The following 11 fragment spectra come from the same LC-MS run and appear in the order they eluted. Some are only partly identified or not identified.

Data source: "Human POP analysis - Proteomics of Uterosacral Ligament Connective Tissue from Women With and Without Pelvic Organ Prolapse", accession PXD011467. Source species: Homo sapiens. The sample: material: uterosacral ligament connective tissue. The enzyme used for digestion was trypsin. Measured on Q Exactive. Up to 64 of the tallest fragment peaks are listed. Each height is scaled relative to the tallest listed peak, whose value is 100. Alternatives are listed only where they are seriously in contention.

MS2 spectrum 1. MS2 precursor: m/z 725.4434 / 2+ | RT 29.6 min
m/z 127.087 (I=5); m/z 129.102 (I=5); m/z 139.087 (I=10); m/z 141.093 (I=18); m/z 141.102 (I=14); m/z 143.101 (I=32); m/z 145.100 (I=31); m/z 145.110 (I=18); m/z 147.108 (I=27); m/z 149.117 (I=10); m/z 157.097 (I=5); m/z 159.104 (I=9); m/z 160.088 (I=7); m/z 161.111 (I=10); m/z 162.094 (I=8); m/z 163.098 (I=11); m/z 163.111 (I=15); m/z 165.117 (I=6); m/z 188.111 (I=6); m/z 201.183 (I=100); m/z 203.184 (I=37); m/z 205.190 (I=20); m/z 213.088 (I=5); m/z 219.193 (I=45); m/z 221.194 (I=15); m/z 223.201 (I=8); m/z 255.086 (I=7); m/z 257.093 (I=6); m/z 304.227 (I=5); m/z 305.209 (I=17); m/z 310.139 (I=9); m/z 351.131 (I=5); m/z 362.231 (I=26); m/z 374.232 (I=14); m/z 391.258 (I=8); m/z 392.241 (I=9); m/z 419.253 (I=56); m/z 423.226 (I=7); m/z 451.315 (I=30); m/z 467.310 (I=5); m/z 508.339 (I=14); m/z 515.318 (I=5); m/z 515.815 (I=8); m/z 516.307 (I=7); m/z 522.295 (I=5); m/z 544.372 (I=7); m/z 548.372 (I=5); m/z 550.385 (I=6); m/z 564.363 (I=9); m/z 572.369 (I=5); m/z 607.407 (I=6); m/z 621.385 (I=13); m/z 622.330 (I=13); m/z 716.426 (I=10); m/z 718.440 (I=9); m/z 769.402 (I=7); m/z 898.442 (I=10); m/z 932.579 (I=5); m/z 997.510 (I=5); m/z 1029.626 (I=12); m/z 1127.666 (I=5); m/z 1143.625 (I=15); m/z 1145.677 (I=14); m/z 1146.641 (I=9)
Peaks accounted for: 305.21 = whole tag | 362.23 = b1 | 451.32 = y1 | 544.37 = a3 | 564.36 = y2 | 572.37 = b3 | 621.39 = y3 | 716.43 = b5
ID: [iTRAQ8plex]-GPIGSIGP[Oxidation]K[iTRAQ8plex]
Probability correct: 40%
Measured neutral mass: 1448.872 Da

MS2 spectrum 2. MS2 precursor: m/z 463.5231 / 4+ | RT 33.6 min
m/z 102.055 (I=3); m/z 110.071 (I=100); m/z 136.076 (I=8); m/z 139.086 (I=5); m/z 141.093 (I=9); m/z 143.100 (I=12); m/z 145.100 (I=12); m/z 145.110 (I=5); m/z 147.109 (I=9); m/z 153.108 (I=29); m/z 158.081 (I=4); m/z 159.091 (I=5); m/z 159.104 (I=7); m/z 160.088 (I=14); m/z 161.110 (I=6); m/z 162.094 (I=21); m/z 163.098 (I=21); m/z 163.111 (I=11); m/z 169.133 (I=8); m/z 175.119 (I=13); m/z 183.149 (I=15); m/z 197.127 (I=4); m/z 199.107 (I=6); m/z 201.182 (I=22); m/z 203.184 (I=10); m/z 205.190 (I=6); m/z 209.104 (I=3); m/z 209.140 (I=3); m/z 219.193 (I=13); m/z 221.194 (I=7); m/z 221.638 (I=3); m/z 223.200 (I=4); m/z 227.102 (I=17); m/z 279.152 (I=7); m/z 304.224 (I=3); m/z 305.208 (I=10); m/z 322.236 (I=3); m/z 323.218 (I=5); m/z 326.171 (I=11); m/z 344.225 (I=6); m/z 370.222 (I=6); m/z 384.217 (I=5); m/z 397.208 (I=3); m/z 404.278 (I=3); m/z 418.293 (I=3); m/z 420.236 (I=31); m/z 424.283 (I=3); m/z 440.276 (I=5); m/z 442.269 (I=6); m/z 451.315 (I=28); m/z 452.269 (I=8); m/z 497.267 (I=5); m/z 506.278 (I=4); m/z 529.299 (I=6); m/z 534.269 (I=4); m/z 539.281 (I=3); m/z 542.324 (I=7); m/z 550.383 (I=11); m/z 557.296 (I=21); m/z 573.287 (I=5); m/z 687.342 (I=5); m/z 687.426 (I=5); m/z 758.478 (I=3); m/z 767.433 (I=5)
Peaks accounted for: 102.06 = imm E | 110.07 = imm H | 279.15 = b2^2+ | 326.17 = internal-PEV | 344.23 = y3^2+ | 384.22 = b4^2+ | 397.21 = internal-PEVA | 420.24 = b1 | 451.32 = y1 | 497.27 = b6^2+ | 529.30 = a2 | 539.28 = b2-H2O | 542.32 = y7^2+ | 550.38 = y2 | 557.30 = b2 | 758.48 = y4 | 767.43 = b4
ID: [iTRAQ8plex]-DHPLPEVAHVK[iTRAQ8plex] at M+1
Probability correct: 99%
Mods: an iTRAQ 8-plex tag on the N-terminus and an iTRAQ 8-plex tag on K11
Measured neutral mass: 1850.063 Da (M+1 peak)

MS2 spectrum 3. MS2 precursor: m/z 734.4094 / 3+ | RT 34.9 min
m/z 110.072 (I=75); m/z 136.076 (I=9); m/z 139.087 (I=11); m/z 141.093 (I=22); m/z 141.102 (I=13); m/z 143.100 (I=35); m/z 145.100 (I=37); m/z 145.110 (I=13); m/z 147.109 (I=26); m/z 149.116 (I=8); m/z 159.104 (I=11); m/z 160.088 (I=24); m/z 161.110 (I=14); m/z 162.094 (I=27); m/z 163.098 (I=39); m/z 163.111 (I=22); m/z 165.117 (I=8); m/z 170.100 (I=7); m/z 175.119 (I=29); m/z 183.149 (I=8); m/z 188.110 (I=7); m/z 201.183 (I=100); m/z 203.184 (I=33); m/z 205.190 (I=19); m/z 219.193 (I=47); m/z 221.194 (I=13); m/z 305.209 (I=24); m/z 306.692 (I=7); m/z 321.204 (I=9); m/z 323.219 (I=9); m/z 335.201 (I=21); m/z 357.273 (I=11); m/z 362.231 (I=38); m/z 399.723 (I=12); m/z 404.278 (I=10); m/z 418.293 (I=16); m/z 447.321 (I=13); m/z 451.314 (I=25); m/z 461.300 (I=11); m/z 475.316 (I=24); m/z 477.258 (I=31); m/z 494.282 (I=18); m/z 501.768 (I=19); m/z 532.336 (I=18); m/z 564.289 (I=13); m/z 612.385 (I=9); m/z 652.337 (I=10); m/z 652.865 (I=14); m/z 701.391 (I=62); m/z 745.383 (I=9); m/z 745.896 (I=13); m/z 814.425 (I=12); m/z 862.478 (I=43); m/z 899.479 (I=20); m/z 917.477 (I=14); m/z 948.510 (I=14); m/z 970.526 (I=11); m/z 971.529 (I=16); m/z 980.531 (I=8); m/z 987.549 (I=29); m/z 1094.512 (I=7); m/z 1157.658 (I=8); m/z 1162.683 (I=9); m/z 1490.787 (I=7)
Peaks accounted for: 136.08 = imm Y | 175.12 = y1 | 305.21 = whole tag | 362.23 = b1 | 477.26 = b2 | 564.29 = b3 | 652.34 = y5 | 862.48 = y7
ID: [iTRAQ8plex]-GDSPASSK[iTRAQ8plex]PISINYR at M+1
Probability correct: 75%
Measured neutral mass: 2200.206 Da (M+1 peak)

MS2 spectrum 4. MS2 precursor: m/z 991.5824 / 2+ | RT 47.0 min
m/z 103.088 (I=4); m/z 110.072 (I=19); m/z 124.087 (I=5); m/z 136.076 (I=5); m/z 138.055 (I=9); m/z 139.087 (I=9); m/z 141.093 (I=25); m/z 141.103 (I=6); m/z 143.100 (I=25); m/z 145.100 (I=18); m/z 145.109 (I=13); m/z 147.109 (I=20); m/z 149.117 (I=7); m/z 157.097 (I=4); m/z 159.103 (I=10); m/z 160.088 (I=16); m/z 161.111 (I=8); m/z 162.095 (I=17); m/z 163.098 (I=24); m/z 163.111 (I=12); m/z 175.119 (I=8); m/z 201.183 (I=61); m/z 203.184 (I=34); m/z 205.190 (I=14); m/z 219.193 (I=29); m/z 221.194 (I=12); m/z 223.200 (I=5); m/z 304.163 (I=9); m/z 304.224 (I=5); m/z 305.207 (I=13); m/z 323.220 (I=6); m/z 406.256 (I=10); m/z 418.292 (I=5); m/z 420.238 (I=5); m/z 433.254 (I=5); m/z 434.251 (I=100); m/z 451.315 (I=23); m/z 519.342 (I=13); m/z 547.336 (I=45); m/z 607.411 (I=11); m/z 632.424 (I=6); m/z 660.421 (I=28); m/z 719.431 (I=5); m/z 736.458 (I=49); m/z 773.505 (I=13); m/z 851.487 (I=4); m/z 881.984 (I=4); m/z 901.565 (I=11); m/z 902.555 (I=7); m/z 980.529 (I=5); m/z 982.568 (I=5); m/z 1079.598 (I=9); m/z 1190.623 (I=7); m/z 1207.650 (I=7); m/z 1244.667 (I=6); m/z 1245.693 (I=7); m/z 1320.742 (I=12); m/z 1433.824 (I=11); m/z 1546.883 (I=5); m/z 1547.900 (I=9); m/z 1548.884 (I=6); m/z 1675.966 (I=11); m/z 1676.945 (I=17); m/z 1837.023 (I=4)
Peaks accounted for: 406.26 = a1 | 434.25 = b1 | 451.32 = y1 | 519.34 = a2 | 547.34 = b2 | 607.41 = y2 | 632.42 = a3 | 660.42 = b3 | 719.43 = y3-NH3 | 736.46 = y3 | 773.51 = b4 | 851.49 = y4 | 901.57 = b5 | 980.53 = y5 | 1079.60 = y6 | 1190.62 = y7-NH3 | 1207.65 = y7 | 1320.74 = y8 | 1433.82 = y9
ID: [iTRAQ8plex]-EILLQVEDERK[iTRAQ8plex] at M+2
Probability correct: 99%
Mods: an iTRAQ 8-plex tag on the N-terminus and an iTRAQ 8-plex tag on K11
Measured neutral mass: 1981.150 Da (M+2 peak)

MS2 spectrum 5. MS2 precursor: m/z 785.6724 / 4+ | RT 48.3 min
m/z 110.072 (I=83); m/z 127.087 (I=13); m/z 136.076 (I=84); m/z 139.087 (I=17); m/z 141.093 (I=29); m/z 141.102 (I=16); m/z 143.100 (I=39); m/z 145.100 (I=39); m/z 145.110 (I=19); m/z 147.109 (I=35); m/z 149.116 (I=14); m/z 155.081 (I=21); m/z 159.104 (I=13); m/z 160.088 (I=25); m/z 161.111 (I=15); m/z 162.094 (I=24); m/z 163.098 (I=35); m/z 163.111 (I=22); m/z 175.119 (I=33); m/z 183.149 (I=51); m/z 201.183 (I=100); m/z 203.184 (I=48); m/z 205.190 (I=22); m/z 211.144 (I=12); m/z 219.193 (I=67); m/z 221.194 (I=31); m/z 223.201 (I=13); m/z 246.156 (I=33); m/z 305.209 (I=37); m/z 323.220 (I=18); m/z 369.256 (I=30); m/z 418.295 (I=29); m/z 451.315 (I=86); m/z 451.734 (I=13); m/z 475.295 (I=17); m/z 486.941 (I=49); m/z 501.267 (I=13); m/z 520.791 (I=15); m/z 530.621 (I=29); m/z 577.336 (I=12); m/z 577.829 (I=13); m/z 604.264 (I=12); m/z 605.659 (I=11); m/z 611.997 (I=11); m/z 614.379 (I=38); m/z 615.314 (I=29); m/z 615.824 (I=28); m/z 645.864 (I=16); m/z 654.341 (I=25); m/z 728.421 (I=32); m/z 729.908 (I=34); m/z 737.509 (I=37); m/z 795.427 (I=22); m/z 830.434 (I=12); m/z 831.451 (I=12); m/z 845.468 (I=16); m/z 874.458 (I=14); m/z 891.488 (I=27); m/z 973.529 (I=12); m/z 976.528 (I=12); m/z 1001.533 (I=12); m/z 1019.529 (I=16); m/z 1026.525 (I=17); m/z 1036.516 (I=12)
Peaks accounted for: 110.07 = imm H | 136.08 = imm Y | 305.21 = whole tag | 369.26 = b1^2+ | 451.32 = y1 | 475.30 = b3^2+ | 486.94 = b8^3+ | 530.62 = b9^3+ | 614.38 = y2 | 728.42 = y3 | 729.91 = b8^2+ | 737.51 = b1 | 795.43 = b9^2+ | 874.46 = y4-NH3 | 891.49 = y4 | 1036.52 = y16-H2O^2+
ID: [iTRAQ8plex]-K[iTRAQ8plex]PDVSHGEMVSGFGPIYNYK[iTRAQ8plex] at M+2
Probability correct: 90%
Mods: an iTRAQ 8-plex tag on the N-terminus, an iTRAQ 8-plex tag on K1 and an iTRAQ 8-plex tag on K20
Measured neutral mass: 3138.660 Da (M+2 peak)

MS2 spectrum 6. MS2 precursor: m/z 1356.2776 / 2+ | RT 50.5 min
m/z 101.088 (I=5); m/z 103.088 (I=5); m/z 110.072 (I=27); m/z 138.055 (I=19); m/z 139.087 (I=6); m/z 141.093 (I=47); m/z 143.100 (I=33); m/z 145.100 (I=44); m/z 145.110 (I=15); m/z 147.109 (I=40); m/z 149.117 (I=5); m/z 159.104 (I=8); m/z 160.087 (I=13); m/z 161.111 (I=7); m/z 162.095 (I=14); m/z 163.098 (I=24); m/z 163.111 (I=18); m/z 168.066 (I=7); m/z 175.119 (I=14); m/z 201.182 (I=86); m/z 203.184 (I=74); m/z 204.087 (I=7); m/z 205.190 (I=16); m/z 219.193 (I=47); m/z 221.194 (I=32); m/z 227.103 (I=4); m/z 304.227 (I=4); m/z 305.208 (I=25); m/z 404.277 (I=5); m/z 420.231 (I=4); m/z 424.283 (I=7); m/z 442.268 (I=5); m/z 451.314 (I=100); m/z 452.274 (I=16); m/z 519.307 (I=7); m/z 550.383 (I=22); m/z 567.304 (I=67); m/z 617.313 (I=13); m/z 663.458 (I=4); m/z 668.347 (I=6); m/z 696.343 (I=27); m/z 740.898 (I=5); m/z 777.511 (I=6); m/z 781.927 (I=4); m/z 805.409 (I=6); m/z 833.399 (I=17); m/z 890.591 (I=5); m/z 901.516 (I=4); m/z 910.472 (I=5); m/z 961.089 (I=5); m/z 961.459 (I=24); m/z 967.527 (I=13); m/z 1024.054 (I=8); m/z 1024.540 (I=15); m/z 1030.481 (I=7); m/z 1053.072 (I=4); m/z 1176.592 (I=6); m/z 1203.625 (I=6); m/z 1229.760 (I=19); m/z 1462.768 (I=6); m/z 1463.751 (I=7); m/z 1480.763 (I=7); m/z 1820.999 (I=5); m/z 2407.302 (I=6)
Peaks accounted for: 110.07 = imm H | 305.21 = whole tag | 424.28 = a1 | 451.31 = y1 | 452.27 = b1 | 550.38 = y2 | 567.30 = b2 | 663.46 = y3 | 668.35 = a3 | 696.34 = b3 | 740.90 = b7^2+ | 777.51 = y4 | 805.41 = a4 | 833.40 = b4 | 890.59 = y5 | 910.47 = b10^2+ | 961.46 = b5 | 1024.05 = b12^2+ | 1030.48 = b6-H2O | 1229.76 = y8 | 1462.77 = b7-H2O | 1463.75 = b7-NH3 | 1480.76 = b7
ID: [iTRAQ8plex]-FDEHQSK[iTRAQ8plex]PEILNLVK[iTRAQ8plex] at M+2
Probability correct: 90%
Mods: an iTRAQ 8-plex tag on the N-terminus, an iTRAQ 8-plex tag on K7 and an iTRAQ 8-plex tag on K15
Measured neutral mass: 2710.541 Da (M+2 peak)

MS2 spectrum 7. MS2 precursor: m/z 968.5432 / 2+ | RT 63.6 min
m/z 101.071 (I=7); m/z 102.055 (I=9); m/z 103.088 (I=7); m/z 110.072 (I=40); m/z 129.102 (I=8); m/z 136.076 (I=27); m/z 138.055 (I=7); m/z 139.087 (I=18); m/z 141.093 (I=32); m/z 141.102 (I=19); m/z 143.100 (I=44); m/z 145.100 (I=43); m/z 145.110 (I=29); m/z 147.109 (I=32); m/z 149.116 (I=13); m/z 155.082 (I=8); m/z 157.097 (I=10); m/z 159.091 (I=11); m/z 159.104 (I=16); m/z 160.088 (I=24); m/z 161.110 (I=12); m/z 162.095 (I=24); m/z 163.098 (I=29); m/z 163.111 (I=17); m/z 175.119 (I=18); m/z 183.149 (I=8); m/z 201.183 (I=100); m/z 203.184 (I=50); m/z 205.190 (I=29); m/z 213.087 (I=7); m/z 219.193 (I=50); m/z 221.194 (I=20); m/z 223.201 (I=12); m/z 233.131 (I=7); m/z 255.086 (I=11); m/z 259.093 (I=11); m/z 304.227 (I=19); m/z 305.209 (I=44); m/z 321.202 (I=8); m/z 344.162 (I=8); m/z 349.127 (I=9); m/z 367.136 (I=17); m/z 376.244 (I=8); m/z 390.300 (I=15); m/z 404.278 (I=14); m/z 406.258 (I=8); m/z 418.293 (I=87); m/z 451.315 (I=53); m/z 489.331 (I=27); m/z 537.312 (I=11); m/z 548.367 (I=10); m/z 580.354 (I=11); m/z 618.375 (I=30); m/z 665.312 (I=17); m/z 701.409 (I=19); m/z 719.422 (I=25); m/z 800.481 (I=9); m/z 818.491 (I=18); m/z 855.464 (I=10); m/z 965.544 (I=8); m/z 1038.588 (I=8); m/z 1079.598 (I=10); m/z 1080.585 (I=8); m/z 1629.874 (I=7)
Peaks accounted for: 101.07 = imm Q | 102.06 = imm E | 305.21 = whole tag | 390.30 = a1 | 418.29 = b1 | 451.32 = y1 | 489.33 = b2 | 580.35 = y2 | 618.38 = b3 | 701.41 = b4-H2O | 719.42 = b4 | 800.48 = b5-H2O | 818.49 = b5 | 965.54 = b6 | 1079.60 = b7
ID: [iTRAQ8plex]-LAETVFNFQEK[iTRAQ8plex] at M+2
Probability correct: 95%
Mods: an iTRAQ 8-plex tag on the N-terminus and an iTRAQ 8-plex tag on K11
Measured neutral mass: 1935.072 Da (M+2 peak)

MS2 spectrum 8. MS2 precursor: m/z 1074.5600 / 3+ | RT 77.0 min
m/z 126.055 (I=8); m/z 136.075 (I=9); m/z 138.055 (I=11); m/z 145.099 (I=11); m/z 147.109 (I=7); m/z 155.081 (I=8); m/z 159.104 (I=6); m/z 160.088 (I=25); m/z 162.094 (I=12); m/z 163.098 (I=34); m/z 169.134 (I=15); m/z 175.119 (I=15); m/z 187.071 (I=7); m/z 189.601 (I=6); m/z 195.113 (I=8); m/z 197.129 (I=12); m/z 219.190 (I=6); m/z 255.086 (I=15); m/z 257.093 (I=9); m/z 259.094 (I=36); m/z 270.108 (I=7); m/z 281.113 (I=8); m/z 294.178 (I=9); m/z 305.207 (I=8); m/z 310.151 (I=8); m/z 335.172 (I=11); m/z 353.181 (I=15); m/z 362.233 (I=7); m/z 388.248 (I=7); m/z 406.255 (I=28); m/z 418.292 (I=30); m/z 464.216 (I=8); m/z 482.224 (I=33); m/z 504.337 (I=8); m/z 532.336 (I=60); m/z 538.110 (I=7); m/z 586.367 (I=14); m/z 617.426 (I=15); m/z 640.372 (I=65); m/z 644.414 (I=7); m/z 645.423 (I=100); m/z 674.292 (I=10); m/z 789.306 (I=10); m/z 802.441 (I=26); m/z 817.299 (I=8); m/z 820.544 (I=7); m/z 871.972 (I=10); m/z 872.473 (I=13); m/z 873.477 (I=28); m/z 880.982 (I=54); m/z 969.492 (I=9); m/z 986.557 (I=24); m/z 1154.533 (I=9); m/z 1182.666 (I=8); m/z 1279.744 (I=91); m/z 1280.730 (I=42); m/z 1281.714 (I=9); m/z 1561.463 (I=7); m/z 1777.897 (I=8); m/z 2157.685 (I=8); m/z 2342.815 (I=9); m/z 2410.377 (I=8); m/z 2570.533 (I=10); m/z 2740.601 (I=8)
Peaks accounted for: 155.08 = internal-PG | 169.13 = internal-PV-CO | 175.12 = y1 | 195.11 = internal-PP | 197.13 = internal-PV | 294.18 = internal-PPV | 353.18 = internal-PPGT | 418.29 = b1 | 482.22 = internal-PPGTE | 532.34 = b2 | 586.37 = y5 | 617.43 = a3 | 640.37 = y12^2+ | 645.42 = b3 | 802.44 = y7 | 871.97 = y17-H2O^2+ | 872.47 = y17-NH3^2+ | 873.48 = y8 | 880.98 = y17^2+ | 986.56 = y9 | 1279.74 = y12
ID: [iTRAQ8plex]-INLPPSTGC[Carbamidomethyl]GC[Carbamidomethyl]PPGTEPPVLASEVQALR
Probability correct: 90%
Mods: an iTRAQ 8-plex tag on the N-terminus, carbamidomethylation on C9 and carbamidomethylation on C11
Measured neutral mass: 3220.658 Da

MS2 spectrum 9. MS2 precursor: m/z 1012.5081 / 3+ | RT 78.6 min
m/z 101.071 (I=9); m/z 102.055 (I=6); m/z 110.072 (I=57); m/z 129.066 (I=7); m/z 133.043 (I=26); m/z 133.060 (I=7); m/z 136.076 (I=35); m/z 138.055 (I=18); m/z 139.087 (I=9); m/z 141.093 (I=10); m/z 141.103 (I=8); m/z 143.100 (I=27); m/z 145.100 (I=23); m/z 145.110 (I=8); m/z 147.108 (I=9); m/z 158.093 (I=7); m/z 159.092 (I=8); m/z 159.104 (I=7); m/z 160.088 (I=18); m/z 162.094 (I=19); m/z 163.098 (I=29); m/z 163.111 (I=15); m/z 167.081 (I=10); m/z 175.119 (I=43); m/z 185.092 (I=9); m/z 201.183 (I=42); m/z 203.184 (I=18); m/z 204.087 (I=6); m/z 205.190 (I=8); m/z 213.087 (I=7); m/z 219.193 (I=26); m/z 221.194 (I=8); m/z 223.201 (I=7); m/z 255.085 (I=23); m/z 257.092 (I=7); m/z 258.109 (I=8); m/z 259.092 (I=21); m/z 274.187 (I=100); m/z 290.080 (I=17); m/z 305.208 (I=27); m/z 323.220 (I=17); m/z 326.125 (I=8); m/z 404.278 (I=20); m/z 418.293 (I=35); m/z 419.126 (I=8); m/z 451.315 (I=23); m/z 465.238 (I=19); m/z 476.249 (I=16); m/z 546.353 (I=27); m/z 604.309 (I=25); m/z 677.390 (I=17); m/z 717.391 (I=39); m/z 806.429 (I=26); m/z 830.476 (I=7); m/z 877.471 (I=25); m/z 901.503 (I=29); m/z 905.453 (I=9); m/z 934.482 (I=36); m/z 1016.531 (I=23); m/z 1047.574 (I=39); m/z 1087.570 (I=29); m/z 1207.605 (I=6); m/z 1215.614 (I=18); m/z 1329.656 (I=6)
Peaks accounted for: 101.07 = imm Q | 102.06 = imm E | 129.07 = internal-AG | 133.04 = imm C(cam) | 158.09 = y1-NH3 | 175.12 = y1 | 258.11 = internal-EQ | 259.09 = internal-EE | 274.19 = y2 | 290.08 = internal-C[Carbamidomethyl]E | 305.21 = whole tag | 418.29 = b1 | 476.25 = y4 | 546.35 = b2 | 604.31 = y5 | 677.39 = b3 | 717.39 = y6 | 806.43 = b4 | 830.48 = y7 | 877.47 = b5 | 901.50 = y8 | 934.48 = b6 | 1016.53 = y9 | 1047.57 = b7 | 1087.57 = y10 | 1207.61 = b8 | 1215.61 = y11 | 1329.66 = y12
ID: [iTRAQ8plex]-LQMEAGLC[Carbamidomethyl]EEQLNQADALLQSDVR
Probability correct: 99%
Mods: an iTRAQ 8-plex tag on the N-terminus and carbamidomethylation on C8
Measured neutral mass: 3034.502 Da

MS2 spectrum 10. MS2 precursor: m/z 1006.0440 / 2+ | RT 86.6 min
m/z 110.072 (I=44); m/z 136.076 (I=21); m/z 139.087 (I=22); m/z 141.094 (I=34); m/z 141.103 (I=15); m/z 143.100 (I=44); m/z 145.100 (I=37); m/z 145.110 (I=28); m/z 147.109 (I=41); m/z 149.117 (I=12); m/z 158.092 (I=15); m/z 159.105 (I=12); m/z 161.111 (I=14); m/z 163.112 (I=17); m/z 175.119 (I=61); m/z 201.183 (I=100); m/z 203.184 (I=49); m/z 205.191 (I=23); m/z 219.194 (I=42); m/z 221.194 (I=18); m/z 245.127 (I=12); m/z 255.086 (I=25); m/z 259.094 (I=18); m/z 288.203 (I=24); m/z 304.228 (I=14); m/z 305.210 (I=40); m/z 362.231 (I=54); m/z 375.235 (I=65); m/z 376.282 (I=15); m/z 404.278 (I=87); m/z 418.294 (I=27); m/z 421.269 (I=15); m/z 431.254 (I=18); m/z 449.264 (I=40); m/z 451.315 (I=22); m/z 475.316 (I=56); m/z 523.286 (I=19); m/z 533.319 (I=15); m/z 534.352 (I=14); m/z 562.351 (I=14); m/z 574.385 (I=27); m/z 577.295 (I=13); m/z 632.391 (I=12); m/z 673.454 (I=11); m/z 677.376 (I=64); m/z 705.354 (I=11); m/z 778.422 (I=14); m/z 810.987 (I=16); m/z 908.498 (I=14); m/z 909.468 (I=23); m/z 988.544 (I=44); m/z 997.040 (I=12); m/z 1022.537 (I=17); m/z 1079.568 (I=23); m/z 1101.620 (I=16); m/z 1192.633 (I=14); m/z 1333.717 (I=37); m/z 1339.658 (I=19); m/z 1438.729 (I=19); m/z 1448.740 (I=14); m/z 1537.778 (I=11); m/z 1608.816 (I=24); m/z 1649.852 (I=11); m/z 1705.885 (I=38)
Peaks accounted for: 158.09 = y1-NH3 | 175.12 = y1 | 245.13 = y2-NH3 | 305.21 = whole tag | 362.23 = b1 | 375.24 = y3 | 421.27 = a2 | 431.25 = b2-H2O | 449.26 = b2 | 534.35 = a3 | 562.35 = b3 | 577.30 = y5 | 677.38 = b4 | 705.35 = y6 | 778.42 = b5 | 909.47 = b6 | 988.54 = y9 | 997.04 = precursor-NH3^2+ | 1022.54 = b7 | 1079.57 = b8 | 1101.62 = y10 | 1192.63 = b9 | 1333.72 = y12 | 1448.74 = y13
ID: [iTRAQ8plex]-GSLDTMLGLLQSDLSR at M+1
Probability correct: 99%
Mods: an iTRAQ 8-plex tag on the N-terminus
Measured neutral mass: 2010.073 Da (M+1 peak)

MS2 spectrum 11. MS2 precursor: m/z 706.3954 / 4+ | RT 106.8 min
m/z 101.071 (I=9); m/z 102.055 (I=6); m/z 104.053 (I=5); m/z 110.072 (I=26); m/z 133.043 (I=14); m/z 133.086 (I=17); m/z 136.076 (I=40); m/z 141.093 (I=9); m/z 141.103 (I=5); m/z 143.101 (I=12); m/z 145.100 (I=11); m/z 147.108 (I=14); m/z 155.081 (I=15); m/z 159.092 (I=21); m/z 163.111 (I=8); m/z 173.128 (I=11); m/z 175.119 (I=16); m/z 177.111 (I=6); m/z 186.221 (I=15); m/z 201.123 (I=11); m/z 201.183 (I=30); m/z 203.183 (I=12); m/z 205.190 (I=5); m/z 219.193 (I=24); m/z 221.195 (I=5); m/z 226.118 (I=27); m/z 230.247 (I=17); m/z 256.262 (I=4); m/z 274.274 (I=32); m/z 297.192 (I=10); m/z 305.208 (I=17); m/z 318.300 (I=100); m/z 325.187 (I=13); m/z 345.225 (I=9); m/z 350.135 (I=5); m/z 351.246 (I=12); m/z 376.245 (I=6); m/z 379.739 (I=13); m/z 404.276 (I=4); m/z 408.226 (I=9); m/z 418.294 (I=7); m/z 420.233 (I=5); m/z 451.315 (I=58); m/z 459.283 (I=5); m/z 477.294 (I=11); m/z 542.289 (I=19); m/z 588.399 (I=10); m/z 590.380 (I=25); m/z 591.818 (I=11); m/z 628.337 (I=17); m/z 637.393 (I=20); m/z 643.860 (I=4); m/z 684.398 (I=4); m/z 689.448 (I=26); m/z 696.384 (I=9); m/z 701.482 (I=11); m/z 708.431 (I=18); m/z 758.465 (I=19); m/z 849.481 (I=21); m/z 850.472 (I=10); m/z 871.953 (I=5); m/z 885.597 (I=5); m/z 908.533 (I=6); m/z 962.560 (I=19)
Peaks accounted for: 133.04 = imm C(cam) | 136.08 = imm Y | 159.09 = imm W | 226.12 = internal-PGA | 325.19 = internal-PGAV | 350.14 = internal-SDF | 376.25 = b1 | 451.32 = y1 | 459.28 = b2-H2O | 477.29 = b2 | 590.38 = b3 | 637.39 = y2 | 689.45 = b4 | 708.43 = y3 | 849.48 = b5 | 908.53 = y5 | 962.56 = b6
ID: [iTRAQ8plex]-ATLVC[Carbamidomethyl]LISDFYPGAVTVAWK[iTRAQ8plex] at M+3
Probability correct: 99%
Mods: an iTRAQ 8-plex tag on the N-terminus, carbamidomethylation on C5 and an iTRAQ 8-plex tag on K20
Measured neutral mass: 2821.552 Da (M+3 peak)